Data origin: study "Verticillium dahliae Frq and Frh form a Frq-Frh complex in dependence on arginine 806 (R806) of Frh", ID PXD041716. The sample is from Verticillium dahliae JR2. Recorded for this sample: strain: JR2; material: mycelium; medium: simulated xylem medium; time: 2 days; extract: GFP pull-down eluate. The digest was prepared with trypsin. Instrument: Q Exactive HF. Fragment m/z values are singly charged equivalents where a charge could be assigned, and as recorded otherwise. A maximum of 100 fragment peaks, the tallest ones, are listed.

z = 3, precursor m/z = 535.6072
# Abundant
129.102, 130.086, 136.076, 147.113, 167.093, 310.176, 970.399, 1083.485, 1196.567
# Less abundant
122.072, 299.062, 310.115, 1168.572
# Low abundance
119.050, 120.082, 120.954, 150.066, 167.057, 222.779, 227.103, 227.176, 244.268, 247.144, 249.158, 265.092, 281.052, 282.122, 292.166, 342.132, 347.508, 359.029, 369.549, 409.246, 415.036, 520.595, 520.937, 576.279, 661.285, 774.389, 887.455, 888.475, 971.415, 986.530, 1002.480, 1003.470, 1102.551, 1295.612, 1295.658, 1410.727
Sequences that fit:
1. (+57.02)-HDYRPEDLIVYK - 65%
2. H(+57.02)DYRPEDLIVYK - 25%
Same sequence; the site is what is uncertain.
Observed mass: 1603.800 Da
Assignments (best match):
m/z 147.113: y1
m/z 310.176: y2
m/z 409.246: y3
m/z 1410.727: y11
m/z 310.115: b2
m/z 970.399: b7
m/z 1083.485: b8
m/z 1196.567: b9
m/z 129.102: y1-H2O
m/z 130.086: y1-NH3
m/z 292.166: y2-H2O
m/z 167.093: a1
m/z 282.122: a2
m/z 1168.572: a9
m/z 227.103: int. PE
m/z 227.176: int. LI
m/z 342.132: int. PED
m/z 136.076: imm Y